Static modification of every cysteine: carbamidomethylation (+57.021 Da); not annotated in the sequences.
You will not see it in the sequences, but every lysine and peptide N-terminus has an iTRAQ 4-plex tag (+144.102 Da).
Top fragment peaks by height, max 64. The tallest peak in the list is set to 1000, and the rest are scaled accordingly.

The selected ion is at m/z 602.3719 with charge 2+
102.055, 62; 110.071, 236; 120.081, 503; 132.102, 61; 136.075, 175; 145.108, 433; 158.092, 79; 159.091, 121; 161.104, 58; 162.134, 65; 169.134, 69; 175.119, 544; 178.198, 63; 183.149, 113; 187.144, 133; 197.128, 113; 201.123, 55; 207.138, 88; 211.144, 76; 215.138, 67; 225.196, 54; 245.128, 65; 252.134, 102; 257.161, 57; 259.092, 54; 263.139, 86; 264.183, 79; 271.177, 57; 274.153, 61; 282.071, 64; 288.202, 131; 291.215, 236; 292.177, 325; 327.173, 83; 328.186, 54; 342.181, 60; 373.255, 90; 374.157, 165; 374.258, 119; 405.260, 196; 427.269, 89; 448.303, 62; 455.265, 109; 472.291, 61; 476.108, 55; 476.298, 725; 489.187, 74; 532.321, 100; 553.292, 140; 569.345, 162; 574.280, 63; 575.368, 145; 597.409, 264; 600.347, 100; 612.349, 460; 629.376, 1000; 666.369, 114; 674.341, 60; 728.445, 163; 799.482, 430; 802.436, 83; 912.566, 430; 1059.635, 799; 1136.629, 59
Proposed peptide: FLAVPPFLR (almost certain)
Chemical formula: C58[13C]3H94N13[15N]O11
Precursor error: -0.4 ppm
Intensity explained: 57%
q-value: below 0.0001
Taxon: Mus musculus
Neutral mass: 1202.729 Da
Order not fixed by the main ion series: P6-F7
Marked peaks:
- 120.081: immonium F
- 145.108: intact tag
- 158.092: y1-NH3
- 169.134: internal VP-CO
- 175.119: y1
- 197.128: internal VP
- 245.128: internal PF
- 264.183: a1
- 271.177: y2-NH3
- 288.202: y2
- 292.177: b1
- 342.181: internal PPF
- 405.260: b2
- 448.303: a3
- 455.265: internal PPFL
- 476.298: b3
- 532.321: y4
- 575.368: b4
- 612.349: y5-NH3
- 629.376: y5
- 728.445: y6
- 799.482: y7
- 912.566: y8

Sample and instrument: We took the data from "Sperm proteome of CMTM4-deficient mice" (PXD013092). Species: Mus musculus. The protease here was trypsin. These spectra were measured on Q Exactive.